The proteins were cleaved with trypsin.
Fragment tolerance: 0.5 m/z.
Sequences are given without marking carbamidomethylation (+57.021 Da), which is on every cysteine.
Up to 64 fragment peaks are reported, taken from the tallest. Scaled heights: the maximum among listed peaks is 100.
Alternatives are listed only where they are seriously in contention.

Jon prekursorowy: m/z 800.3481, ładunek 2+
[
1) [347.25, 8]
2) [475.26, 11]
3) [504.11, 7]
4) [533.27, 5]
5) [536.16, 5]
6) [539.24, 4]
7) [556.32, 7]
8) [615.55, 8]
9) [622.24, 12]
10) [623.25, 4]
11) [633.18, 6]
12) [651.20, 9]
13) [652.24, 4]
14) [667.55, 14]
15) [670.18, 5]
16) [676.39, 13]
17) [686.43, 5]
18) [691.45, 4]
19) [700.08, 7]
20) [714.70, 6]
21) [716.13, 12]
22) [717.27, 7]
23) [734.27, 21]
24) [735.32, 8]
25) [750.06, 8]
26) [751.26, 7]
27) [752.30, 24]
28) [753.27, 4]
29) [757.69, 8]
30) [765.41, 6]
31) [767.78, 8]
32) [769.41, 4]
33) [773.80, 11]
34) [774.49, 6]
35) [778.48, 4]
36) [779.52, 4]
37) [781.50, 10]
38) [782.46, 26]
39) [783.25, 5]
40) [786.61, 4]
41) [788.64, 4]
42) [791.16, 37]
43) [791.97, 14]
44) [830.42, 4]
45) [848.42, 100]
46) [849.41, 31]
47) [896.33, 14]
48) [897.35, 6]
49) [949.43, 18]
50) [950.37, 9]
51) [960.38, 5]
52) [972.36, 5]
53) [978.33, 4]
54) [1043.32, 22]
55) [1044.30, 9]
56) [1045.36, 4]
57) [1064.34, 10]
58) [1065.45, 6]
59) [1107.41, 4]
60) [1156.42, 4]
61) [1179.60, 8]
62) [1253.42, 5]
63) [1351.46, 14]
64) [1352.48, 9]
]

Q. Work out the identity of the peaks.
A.
y3 347.25
y4 475.26
b5 536.16
y5 622.24
b6-H2O 633.18
b6 651.20
b6 13C 652.24
y12-H2O²⁺ 667.55
y12²⁺ 676.39
b7-H2O or y6-NH3 734.27
b7 752.30
b7 13C 753.27
precursor-H2O²⁺ 791.16
y7-H2O 830.42
y7 848.42
y7 13C 849.41
y8 949.43
y8 13C 950.37
b9-H2O 960.38
b9 978.33
y9 1064.34
y9 13C 1065.45
b10-H2O 1107.41
y10 1179.60
b11 1253.42
y12 1351.46
y12 13C 1352.48

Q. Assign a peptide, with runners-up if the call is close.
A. TFGDDDTPEFQTAR (confidence 0.99)

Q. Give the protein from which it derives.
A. 1-phosphatidylinositol 4-kinase (CGI_10012522, K1QWM1), residues 1966 to 1979; number of other genes with the same peptide: 2.

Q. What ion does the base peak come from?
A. You are looking at y7 at m/z 848.42, which corresponds to the last 7 residues (PEFQTAR), charge 1+.

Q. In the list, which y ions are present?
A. y3, y4, y5, y7, y8, y9, y10 and y12.